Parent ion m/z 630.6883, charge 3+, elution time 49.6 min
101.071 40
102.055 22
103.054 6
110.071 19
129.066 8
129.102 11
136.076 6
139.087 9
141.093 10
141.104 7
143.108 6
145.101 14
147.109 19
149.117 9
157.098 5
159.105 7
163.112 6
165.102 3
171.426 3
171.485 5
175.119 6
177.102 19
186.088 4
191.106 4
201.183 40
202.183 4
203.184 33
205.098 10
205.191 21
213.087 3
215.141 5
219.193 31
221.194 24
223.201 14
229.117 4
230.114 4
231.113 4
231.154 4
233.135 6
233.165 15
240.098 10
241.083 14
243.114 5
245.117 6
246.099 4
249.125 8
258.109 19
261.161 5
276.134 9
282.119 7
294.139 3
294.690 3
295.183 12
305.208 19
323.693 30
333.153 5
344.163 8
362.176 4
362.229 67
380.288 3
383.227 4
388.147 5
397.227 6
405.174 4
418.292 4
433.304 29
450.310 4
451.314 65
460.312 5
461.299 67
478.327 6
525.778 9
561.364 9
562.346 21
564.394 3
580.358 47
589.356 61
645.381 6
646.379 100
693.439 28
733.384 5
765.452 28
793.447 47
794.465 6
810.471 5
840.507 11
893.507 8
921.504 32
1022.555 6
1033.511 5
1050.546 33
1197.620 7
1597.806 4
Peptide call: (+304.21)-GVQGFQEFLEK(+304.21)
Match confidence: very high, 99%
Also possible: nothing close
Modified residues: an iTRAQ 8-plex tag on the N-terminus and an iTRAQ 8-plex tag on K11; Chemical formula: C73[13C]14H136N20[15N]2O24; Calculated monoisotopic mass: 1889.0508 Da; Share of listed intensity explained: 57%; Backbone bonds with an ion: 10 of 10; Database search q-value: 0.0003; Protein match: Family with sequence similarity 120 member C (FAM120C, A0A452ELS4); Location: 2-12; Species: Capra hircus; Observed mass: 1889.043 Da; Residues the ladder does not order: none
What each peak is:
m/z 101.071: imm Q
m/z 102.055: imm E
m/z 177.102: GF-CO internal
m/z 205.098: GF internal
m/z 276.134: FQ internal
m/z 305.208: intact tag
m/z 333.153: QGF internal
m/z 362.229: b1
m/z 405.174: FQE internal
m/z 433.304: a2
m/z 451.314: y1
m/z 461.299: b2
m/z 561.364: a3
m/z 562.346: y2-H2O
m/z 580.358: y2
m/z 589.356: b3
m/z 646.379: b4
m/z 693.439: y3
m/z 765.452: a5
m/z 793.447: b5
m/z 840.507: y4
m/z 893.507: a6
m/z 921.504: b6
m/z 1022.555: a7
m/z 1033.511: b7-NH3
m/z 1050.546: b7
m/z 1197.620: b8

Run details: The specimen is from Capra hircus. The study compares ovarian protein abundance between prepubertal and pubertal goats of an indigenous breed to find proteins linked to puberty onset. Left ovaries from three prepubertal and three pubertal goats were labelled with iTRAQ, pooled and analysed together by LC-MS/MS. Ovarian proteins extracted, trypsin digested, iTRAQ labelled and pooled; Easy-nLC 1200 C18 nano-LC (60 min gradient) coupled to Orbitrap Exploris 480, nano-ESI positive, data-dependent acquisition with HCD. Conditions of this sample: strain: Anhui white goat; material: ovary; itraq mix: prepubertal and pubertal ovaries. Peptides were generated by digestion with trypsin.